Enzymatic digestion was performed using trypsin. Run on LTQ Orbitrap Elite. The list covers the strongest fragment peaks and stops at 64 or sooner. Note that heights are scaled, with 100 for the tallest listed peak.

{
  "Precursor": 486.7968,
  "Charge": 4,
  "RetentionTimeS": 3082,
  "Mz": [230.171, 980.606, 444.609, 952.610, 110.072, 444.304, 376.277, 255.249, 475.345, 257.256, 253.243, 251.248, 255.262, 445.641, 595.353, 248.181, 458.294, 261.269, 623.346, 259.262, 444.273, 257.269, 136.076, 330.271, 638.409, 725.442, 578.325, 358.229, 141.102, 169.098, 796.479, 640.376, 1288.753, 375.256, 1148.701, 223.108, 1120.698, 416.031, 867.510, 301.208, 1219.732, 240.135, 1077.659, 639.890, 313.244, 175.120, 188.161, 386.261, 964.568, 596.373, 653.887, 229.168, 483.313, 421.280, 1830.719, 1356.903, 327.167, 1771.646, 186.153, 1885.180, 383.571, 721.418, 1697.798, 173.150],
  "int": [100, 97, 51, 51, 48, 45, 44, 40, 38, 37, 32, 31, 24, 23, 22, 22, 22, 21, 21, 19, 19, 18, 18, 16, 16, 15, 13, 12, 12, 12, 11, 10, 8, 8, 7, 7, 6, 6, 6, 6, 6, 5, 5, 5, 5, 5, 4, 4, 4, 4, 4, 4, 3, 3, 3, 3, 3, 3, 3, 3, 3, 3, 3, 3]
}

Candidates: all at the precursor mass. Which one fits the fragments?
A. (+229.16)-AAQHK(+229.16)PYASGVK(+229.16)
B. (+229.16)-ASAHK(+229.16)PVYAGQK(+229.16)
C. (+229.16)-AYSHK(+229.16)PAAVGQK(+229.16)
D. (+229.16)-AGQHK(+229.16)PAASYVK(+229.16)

Option D, (+229.16)-AGQHK(+229.16)PAASYVK(+229.16).

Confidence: secure
Identified fragments: 376.277 (y1); 475.345 (y2); 638.409 (y3); 725.442 (y4); 796.479 (y5); 867.510 (y6); 964.568 (y7); 301.208 (b1); 358.229 (b2); 623.346 (b4); 980.606 (b5); 1077.659 (b6); 1148.701 (b7); 383.571 (b7^3); 1219.732 (b8); 653.887 (b9^2); 1288.753 (b9-H2O); 458.294 (a3); 595.353 (a4); 952.610 (a5); 1120.698 (a7); 240.135 (PAA internal); 327.167 (PAAS internal); 110.072 (Imm-H); 136.076 (Imm-Y); 230.171 (tag ion)